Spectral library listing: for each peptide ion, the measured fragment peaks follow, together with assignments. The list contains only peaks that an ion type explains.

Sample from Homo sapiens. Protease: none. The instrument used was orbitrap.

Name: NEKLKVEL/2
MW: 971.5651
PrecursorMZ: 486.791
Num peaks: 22
72.082 78 V immonium
84.045 20 E-H2O immonium
84.082 72 K-NH3 immonium
86.097 100 L/I immonium
87.056 21 a1
102.056 24 E immonium
132.102 31 y1
216.098 33 a2
226.082 13 b2-H2O
243.135 50 y2-H2O
244.093 18 b2
261.144 6 y2
341.257 10 internal LKV
355.161 7 b3-NH3
420.763 5 y7-H2O++
468.246 6 b4-NH3
478.276 11 precursor-NH3++
601.393 21 y5
694.425 7 b6-H2O
712.441 10 b6
729.488 35 y6
972.577 40 precursor
Posterior probability: 95%